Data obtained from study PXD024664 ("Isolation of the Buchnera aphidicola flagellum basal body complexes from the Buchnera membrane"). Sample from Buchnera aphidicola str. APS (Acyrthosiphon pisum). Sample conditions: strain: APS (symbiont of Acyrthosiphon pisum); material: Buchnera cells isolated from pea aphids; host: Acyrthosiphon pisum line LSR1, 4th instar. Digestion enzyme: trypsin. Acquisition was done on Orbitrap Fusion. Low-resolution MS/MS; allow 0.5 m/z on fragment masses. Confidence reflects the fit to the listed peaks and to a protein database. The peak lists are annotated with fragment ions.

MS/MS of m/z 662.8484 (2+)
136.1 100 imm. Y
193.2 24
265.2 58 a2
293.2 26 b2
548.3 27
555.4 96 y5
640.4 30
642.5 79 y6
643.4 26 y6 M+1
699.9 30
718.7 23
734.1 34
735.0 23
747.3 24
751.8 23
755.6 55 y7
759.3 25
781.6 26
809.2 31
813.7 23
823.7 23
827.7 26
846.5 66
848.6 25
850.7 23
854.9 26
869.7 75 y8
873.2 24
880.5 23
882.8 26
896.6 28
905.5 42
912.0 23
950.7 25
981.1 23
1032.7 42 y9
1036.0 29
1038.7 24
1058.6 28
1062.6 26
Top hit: EYYNLSPGILR, 99%
Chemical formula: C61H93N15O18
Precursor error: -0.0 ppm
Cleavages seen: 5 of 10
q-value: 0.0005
Protein: Flagellar basal-body rod protein FlgF (flgF, P57423)
Protein positions: 52-62
Precursor neutral mass: 1323.682 Da
Order not shown by the fragments: E1-Y2, P7-R11